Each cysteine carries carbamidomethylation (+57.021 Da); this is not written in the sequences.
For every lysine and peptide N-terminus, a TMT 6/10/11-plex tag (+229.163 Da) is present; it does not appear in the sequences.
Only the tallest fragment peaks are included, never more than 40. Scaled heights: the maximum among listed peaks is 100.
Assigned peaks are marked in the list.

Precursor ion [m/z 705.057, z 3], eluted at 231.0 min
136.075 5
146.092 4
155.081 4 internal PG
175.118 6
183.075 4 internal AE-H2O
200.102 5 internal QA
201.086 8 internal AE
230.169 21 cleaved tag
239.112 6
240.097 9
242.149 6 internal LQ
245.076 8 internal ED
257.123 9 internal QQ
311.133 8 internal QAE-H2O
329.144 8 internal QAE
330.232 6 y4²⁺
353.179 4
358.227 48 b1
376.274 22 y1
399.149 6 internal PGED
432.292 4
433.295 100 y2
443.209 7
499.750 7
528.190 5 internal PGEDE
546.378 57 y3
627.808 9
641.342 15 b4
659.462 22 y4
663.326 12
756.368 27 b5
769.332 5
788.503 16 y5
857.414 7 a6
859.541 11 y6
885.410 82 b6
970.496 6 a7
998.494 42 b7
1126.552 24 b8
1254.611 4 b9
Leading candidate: QPGEDELQQAEILGK
Estimated probability: 0.99
PTMs: only the fixed ones
Theoretical neutral mass: 2112.1468 Da
Intensity explained: 88%
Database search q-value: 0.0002

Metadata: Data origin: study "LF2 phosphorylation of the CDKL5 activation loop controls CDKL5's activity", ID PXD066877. Species sampled: Chlamydomonas reinhardtii. Experimental condition: method: TMT 6-plex, Q Exactive Plus. The protease here was trypsin. The technique used to fragment the peptides was HCD.